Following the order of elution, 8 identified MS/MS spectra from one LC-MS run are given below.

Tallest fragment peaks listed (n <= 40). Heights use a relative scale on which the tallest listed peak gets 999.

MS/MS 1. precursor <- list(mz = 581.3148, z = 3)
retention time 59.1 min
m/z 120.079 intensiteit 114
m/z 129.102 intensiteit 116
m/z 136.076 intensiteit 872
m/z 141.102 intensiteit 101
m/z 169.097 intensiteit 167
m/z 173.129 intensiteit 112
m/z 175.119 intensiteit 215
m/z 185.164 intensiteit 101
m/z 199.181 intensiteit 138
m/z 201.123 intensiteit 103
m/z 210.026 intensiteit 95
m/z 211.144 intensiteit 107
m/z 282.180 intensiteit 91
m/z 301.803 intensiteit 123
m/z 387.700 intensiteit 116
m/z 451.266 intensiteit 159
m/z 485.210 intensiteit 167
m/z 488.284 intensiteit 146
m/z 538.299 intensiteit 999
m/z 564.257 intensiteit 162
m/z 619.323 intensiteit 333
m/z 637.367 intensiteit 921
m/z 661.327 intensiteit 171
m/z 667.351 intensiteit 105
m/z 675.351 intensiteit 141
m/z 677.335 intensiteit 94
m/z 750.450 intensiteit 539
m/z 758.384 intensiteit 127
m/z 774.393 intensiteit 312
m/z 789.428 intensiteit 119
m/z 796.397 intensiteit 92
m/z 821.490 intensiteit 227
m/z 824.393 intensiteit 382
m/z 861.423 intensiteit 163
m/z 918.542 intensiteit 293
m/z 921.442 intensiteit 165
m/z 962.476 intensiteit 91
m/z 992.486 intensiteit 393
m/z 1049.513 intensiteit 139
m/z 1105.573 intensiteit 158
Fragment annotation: y(1) +R at 175.119; y(3) +YL at 451.266; y(4) +S at 538.299; y(5) +V at 637.367; y(6) +L at 750.450; y(7) +A at 821.490; y(8) +P at 918.542; b(4) at 485.210; b(7) +PLE at 824.393; b(8) +P at 921.442; b(9) +A at 992.486; b(10) +L at 1105.573; b(5)-H2O at 564.257; b(6)-H2O at 677.335; a(7) at 796.397; int PA-CO at 141.102; int PA at 169.097; int PL at 211.144; int PAL at 282.180; int PSHPLE at 661.327; immonium Y at 136.076
ID: YPSHPLEPALVSYLR
How sure: high
Theoretical neutral mass: 1740.9199 Da
Bonds covered: 8 of 14

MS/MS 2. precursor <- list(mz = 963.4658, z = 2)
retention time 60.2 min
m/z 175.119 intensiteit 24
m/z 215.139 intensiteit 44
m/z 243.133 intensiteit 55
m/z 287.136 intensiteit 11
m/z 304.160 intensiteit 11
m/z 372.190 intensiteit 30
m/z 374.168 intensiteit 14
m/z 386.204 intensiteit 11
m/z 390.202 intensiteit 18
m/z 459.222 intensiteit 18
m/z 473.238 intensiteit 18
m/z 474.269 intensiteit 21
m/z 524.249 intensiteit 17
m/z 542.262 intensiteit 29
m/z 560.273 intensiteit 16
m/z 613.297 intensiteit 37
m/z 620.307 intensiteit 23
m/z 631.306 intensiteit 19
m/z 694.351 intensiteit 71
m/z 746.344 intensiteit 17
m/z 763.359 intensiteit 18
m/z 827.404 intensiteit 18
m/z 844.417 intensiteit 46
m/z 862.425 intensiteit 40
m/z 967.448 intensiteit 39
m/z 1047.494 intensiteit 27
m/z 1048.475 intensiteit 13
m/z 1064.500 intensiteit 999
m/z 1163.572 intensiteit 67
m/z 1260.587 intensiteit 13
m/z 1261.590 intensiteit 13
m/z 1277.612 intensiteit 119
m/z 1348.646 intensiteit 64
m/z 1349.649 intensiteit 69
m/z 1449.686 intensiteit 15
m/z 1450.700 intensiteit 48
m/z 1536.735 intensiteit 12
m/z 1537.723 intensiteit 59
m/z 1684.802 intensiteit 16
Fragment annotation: y(1) +R at 175.119; y(2) +E at 304.160; y(4) +GI at 474.269; y(6) +GY at 694.351; y(9) +GSE at 967.448; y(10) +P at 1064.500; y(11) +V at 1163.572; y(12) +N at 1277.612; y(13) +A at 1348.646; y(14) +T at 1449.686; y(15) +S at 1536.735; b(2) +EL at 243.133; b(3) +F at 390.202; b(7) at 763.359; b(8) +V at 862.425; y(2)-NH3 at 287.136; y(5)-NH3 at 620.307; y(12)-NH3 at 1260.587; b(3)-H2O at 372.190; b(4)-H2O at 459.222; b(5)-H2O at 560.273; b(6)-H2O at 631.306; b(7)-NH3 at 746.344; b(8)-H2O at 844.417; a(2) at 215.139; int STAN at 374.168; int TANV at 386.204; y(12)-NH3 isotope at 1261.590; y(13) isotope at 1349.649
ID: ELFSTANVPGSEGYGIER
How sure: high
Theoretical neutral mass: 1924.9167 Da
Bonds covered: 12 of 17

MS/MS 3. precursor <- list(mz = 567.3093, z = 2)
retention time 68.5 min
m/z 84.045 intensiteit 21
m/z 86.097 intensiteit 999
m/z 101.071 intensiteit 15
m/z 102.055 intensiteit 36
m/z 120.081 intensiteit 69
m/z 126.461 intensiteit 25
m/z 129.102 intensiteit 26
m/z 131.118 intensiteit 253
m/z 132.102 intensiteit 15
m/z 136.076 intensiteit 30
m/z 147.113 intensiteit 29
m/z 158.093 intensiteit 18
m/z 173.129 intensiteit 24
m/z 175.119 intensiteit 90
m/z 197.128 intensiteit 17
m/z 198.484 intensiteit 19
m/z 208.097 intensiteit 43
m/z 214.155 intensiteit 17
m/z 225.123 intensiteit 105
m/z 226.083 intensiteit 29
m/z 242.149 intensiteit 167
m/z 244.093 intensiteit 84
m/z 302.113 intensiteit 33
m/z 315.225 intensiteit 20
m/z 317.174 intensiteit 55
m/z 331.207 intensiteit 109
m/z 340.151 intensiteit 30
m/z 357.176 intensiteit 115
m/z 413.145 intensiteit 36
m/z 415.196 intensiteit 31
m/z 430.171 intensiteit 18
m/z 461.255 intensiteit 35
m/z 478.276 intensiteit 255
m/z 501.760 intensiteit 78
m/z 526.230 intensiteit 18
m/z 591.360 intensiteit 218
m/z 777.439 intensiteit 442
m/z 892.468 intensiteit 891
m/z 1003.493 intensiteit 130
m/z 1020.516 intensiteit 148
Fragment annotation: y(1) +R at 175.119; y(3) +GV at 331.207; y(4) +F at 478.276; y(5) +L at 591.360; y(6) +W at 777.439; y(7) +D at 892.468; y(8) +Q at 1020.516; b(2) +IQ at 242.149; b(3) +D at 357.176; y(1)-NH3 at 158.093; y(4)-NH3 at 461.255; y(8)-NH3 at 1003.493; y(8)-H2O^2+ at 501.760; b(2)-NH3 at 225.123; b(3)-NH3 at 340.151; b(4)-NH3 at 526.230; a(2) at 214.155; int QD at 244.093; int DW at 302.113; int DWL at 415.196; int QDW at 430.171; immonium Q-NH3 at 84.045; immonium L/I at 86.097; immonium Q at 101.071; immonium F at 120.081
ID: IQDWLFGVR
How sure: high
Theoretical neutral mass: 1132.6029 Da
Bonds covered: 7 of 8

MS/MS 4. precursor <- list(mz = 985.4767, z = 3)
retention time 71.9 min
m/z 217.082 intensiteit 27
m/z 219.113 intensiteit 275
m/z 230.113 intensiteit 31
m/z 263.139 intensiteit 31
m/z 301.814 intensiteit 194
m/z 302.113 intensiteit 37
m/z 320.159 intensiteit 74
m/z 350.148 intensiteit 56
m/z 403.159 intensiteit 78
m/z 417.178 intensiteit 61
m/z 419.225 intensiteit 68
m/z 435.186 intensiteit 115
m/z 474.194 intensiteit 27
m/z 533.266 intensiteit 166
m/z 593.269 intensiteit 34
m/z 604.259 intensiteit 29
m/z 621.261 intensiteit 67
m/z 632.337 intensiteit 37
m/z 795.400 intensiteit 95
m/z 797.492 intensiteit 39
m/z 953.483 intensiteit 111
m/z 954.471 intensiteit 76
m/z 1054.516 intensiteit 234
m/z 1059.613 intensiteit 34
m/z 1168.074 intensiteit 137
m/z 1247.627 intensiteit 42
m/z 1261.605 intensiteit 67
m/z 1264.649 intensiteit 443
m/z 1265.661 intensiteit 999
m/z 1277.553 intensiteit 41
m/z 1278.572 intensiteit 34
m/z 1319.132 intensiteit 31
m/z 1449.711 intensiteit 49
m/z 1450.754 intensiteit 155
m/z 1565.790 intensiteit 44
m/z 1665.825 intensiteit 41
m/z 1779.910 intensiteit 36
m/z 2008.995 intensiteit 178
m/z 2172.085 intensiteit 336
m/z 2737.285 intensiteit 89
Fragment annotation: y(4) at 419.225; y(5) +N at 533.266; y(6) +V at 632.337; y(7) +Y at 795.400; y(9) +SA at 953.483; y(10) +T at 1054.516; y(12) +PI at 1264.649; y(16) at 1665.825; b(2) +AF at 219.113; b(3) +T at 320.159; b(4) +D at 435.186; b(5) +W at 621.261; b(24) at 2737.285; y(12)-NH3 at 1247.627; b(4)-H2O at 417.178; a(5) at 593.269; int TD at 217.082; int TQ at 230.113; int YV at 263.139; int DW at 302.113; int WY at 350.148; int TDW at 403.159
ID: AFTDWYYTQLTDGKPITSAYVNSNAK
How sure: high
Theoretical neutral mass: 2953.4134 Da
Bonds covered: 13 of 25

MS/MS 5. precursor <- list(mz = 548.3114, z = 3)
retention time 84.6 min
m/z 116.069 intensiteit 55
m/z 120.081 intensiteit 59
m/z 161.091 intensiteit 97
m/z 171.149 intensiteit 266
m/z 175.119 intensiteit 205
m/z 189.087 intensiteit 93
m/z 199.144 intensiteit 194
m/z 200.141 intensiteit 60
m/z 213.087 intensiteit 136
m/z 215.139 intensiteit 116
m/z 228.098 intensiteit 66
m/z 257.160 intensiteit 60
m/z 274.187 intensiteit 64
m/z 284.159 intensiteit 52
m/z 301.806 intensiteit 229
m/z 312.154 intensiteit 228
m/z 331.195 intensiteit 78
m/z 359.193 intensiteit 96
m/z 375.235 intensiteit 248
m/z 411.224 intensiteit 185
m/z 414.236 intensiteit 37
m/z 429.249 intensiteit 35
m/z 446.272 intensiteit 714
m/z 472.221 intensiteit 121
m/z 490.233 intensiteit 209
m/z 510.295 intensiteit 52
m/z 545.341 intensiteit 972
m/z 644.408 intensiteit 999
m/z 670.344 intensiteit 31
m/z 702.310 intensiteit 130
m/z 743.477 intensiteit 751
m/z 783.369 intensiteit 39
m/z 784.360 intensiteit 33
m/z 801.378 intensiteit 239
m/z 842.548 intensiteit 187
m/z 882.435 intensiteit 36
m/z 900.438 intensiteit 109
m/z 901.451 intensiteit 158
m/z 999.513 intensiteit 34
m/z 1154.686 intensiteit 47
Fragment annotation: y(1) +R at 175.119; y(2) +V at 274.187; y(3) +T at 375.235; y(4) +A at 446.272; y(5) +V at 545.341; y(6) +V at 644.408; y(7) +V at 743.477; y(8) +V at 842.548; b(2) +TS at 189.087; b(4) +GL at 359.193; b(5) +M at 490.233; b(7) +PD at 702.310; b(8) +V at 801.378; b(10) +VV at 999.513; y(2)-NH3 at 257.160; y(4)-NH3 at 429.249; b(3)-H2O at 228.098; b(5)-H2O at 472.221; b(8)-H2O at 783.369; b(9)-H2O at 882.435; a(2) at 161.091; a(4) at 331.195; int VV-CO at 171.149; int VV at 199.144; int PD at 213.087; int PDV at 312.154; int PDVV at 411.224; int PDVVV at 510.295
ID: TSGLMPDVVVVVATVR
How sure: high
Theoretical neutral mass: 1641.9124 Da
Bonds covered: 12 of 15

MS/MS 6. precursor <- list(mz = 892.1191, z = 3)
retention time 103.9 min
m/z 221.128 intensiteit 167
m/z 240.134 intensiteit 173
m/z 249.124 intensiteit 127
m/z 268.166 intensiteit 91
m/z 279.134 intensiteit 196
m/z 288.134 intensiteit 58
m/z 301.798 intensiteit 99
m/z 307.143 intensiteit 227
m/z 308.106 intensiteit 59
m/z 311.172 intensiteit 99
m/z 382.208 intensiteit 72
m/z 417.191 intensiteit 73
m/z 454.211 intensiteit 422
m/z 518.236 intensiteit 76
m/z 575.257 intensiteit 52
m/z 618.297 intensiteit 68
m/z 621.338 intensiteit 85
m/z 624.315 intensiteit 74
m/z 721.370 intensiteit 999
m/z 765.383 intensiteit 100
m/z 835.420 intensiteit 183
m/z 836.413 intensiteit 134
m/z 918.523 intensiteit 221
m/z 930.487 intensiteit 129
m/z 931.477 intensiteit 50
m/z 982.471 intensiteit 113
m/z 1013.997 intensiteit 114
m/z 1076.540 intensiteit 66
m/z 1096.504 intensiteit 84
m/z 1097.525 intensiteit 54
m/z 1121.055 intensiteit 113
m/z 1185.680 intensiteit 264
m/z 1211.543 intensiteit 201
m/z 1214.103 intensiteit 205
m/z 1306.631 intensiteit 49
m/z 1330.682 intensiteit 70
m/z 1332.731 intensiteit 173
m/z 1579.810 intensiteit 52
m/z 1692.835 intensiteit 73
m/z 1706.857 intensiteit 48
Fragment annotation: y(2) +C[+57.0215]K at 307.143; y(3) +F at 454.211; y(5) +GI at 624.315; y(6) +P at 721.370; y(7) +N at 835.420; y(8) +F at 982.471; y(9) +N at 1096.504; y(10) +D at 1211.543; b(2) +FT at 249.124; b(7) at 918.523; b(10) +PVA at 1185.680; b(11) +F at 1332.731; b(14) +MDN at 1692.835; b(3)-H2O at 417.191; b(4)-H2O at 518.236; a(2) at 221.128; int PVA at 268.166; int TW at 288.134; int FC[+57.0215] at 308.106; int NPGI at 382.208
ID: FTWTILRPVAFMDNFNPGIFC[+57.0215]K
How sure: high
Theoretical neutral mass: 2673.3236 Da
Bonds covered: 12 of 21

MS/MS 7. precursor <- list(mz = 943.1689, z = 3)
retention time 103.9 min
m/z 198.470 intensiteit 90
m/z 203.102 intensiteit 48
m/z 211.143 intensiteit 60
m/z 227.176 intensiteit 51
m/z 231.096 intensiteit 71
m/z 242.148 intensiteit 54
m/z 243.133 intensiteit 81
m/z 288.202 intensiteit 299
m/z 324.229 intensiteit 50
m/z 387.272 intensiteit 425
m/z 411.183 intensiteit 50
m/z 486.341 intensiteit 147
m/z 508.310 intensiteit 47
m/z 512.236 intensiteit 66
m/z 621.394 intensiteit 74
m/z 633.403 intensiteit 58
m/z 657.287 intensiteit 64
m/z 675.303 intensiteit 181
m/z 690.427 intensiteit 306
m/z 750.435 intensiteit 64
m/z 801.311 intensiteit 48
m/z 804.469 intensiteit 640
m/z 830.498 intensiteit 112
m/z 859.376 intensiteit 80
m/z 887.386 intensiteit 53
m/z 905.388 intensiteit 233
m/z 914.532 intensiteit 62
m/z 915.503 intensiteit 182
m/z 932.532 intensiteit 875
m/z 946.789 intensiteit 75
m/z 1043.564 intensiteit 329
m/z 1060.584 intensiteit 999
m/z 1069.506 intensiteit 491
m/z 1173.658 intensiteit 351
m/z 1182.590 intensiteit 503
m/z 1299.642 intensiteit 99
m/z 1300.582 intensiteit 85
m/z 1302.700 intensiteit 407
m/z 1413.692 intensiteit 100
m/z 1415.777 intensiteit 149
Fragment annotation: y(2) +IR at 288.202; y(3) +V at 387.272; y(4) +V at 486.341; y(5) +F at 633.403; y(6) +G at 690.427; y(7) +N at 804.469; y(8) +Q at 932.532; y(9) +Q at 1060.584; y(10) +L at 1173.658; y(11) +E at 1302.700; y(12) +L at 1415.777; b(2) +TE at 231.096; b(5) +PPS at 512.236; b(8) +ETY at 905.388; y(8)-NH3 at 915.503; y(9)-NH3 at 1043.564; b(8)-H2O at 887.386; a(2) at 203.102; int PL at 211.143; int LL at 227.176; int LQ at 242.148; int LE at 243.133; int PLL at 324.229; int EPPS at 411.183; int PSPLL at 508.310; int PSPLLL at 621.394
ID: TEPPSETYPSPLLLELQQNGFVVIR
How sure: high
Theoretical neutral mass: 2826.4804 Da
Bonds covered: 14 of 24

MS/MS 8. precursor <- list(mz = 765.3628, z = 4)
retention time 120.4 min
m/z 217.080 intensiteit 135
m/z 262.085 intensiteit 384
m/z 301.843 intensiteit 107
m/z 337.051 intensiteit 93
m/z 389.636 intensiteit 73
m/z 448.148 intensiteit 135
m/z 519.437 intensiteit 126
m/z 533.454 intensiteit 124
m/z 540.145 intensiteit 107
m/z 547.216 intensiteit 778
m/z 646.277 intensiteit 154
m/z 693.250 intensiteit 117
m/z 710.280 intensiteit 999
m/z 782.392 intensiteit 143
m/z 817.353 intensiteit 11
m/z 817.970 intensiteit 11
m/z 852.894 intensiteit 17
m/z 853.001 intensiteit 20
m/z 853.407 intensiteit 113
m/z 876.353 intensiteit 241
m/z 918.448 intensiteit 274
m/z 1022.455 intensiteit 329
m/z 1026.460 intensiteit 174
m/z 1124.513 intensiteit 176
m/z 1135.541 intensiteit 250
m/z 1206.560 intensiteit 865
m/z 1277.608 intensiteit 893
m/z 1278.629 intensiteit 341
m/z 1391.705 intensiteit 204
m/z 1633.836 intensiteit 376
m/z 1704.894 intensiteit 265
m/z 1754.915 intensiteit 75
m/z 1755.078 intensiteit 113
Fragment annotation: y(9) at 1022.455; y(10) +L at 1135.541; y(12) +AA at 1277.608; y(16) at 1633.836; y(17) +A at 1704.894; y(18)^2+ +M at 918.448; b(2) +NM[+15.9949] at 262.085; b(4) +AD at 448.148; b(5) +V at 547.216; b(6) +Y at 710.280; b(6)-CH4SO at 646.277; b(6)-NH3 at 693.250; b(8)-H2O at 876.353; int SE at 217.080
ID: NM[+15.9949]ADVYPSLSEMAATALAALEEATKDSDK
How sure: fairly high
Theoretical neutral mass: 3057.4158 Da
Bonds covered: 10 of 28

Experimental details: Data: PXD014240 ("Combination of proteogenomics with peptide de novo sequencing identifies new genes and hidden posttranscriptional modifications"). The sample is from Sordaria macrospora. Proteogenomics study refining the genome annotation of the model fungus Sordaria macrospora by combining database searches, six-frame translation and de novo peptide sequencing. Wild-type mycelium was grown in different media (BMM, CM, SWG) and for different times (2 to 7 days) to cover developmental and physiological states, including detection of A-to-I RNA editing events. Experimental condition: strain: R19027 (wild type); genotype: wild type; genome: PRJNA391581; material: mycelium; time: 7 days; medium: BMM liquid medium; method: trypsin digestion, pH 8. Proteolysis: trypsin.